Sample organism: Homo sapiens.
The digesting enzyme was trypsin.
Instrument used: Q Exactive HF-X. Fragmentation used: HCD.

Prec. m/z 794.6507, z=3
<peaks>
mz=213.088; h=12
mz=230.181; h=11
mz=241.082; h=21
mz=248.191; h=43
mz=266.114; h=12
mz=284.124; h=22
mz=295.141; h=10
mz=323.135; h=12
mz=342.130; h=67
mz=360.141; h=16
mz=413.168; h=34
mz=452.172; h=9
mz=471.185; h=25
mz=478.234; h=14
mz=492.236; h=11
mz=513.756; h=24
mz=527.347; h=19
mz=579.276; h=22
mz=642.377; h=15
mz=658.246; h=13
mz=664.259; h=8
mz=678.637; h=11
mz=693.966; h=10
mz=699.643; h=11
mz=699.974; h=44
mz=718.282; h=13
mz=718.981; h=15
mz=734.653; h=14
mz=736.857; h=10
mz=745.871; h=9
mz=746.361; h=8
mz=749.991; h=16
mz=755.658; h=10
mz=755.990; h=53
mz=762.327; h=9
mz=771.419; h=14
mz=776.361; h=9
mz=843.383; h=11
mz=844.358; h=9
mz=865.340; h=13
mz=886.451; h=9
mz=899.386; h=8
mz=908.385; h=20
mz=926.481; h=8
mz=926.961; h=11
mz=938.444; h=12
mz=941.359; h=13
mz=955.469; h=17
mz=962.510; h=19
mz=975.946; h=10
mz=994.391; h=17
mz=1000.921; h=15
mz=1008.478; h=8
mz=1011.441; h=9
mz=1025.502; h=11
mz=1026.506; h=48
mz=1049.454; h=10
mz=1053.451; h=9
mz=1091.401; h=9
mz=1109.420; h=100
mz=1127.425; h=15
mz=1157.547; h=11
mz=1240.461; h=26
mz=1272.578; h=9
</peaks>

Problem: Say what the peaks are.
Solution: 248.191 y2 +PK[Label:2H(4)], 527.347 y4 +M[Oxidation]K[Label:2H(4)], 642.377 y5 +D, 771.419 y6 +E, 886.451 y7 +D, 1053.451 y8 +S[Phospho], 284.124 b3 +EGP, 1127.425 b10, 230.181 y2-H2O, 955.469 y8-H3PO4, 478.234 y8-H3PO4 2+, 1026.506 y9-H3PO4, 513.756 y9-H3PO4 2+, 1157.547 y10-H3PO4, 579.276 y10-H3PO4 2+, 1272.578 y11-H3PO4, 843.383 y14-H3PO4 2+, 1000.921 y17-H3PO4 2+, 1049.454 y18-H3PO4 2+, 266.114 b3-H2O, 323.135 b4-H2O, 452.172 b5-H2O, 718.282 b7-H2O, 865.340 b8-H2O, 994.391 b9-H2O, 1109.420 b10-H2O, 1240.461 b11-H2O, 413.168 internal PGEE

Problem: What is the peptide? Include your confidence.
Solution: EGPGEEHFEDMAS[Phospho]DEDM[Oxidation]K[Label:2H(4)]PK[Label:2H(4)] (near certain, 99%)

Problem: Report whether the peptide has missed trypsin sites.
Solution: No.

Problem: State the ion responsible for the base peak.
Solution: m/z 1109.420 = b10-H2O; the first 10 residues (EGPGEEHFED), charge 1+ after loss of water.